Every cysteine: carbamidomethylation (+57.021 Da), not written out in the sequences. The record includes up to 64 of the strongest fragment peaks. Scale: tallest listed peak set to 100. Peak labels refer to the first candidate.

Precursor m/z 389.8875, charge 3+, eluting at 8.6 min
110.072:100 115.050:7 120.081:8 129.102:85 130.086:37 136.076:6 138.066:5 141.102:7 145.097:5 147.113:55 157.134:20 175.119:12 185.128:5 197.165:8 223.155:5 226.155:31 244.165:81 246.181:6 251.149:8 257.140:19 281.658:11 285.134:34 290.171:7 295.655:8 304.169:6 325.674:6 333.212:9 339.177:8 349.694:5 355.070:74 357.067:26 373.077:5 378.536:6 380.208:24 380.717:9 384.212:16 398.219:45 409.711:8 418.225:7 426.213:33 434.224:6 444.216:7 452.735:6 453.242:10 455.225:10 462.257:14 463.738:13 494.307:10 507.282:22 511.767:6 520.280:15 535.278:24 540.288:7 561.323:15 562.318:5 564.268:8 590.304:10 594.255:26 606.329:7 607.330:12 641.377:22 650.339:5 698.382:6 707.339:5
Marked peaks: 147.113 = y1, 246.181 = y2, 333.212 = y3, 462.257 = y4, 561.323 = y5, 698.382 = y6, 349.694 = y6++, 463.738 = y8++, 520.280 = y9++, 607.330 = b5, 304.169 = b5++, 418.225 = b7++, 129.102 = y1-H2O, 130.086 = y1-NH3, 455.225 = y8-NH3++, 511.767 = y9-NH3++, 453.242 = b4-NH3, 590.304 = b5-NH3, 295.655 = b5-NH3++, 409.711 = b7-NH3++, 452.735 = b8-H2O++, 384.212 = precursor-NH3+++, 110.072 = imm H
Top candidate: KINNHVESVK
Match confidence: 0.99
Runners-up: none in contention
Formula: C50H86N16O16
Theoretical neutral mass: 1166.6408 Da
Bonds covered: 8 of 9
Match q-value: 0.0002
Source protein: Translocase of outer mitochondrial membrane complex, subunit TOM20 (A0A0F7SGB6)
Location: 47-56
Organism: Phaffia rhodozyma
Residues the ladder does not order: none

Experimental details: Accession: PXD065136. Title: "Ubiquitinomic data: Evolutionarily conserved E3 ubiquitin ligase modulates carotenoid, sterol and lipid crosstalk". Source species: Phaffia rhodozyma. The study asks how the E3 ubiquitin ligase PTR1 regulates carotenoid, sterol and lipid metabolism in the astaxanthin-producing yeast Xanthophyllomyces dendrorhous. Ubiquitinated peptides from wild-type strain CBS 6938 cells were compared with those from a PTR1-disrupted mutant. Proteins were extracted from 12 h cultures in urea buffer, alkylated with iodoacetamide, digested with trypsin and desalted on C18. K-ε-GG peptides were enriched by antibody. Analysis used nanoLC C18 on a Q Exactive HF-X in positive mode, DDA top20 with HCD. Sample conditions: strain: CBS 6938; genotype: wild type; material: cells; time: 12 h culture; extract: K-ε-GG ubiquitin remnant peptide enrichment. Enzymatic digestion was performed using trypsin. The instrument in this experiment was Q Exactive HF-X; ions were fragmented by HCD.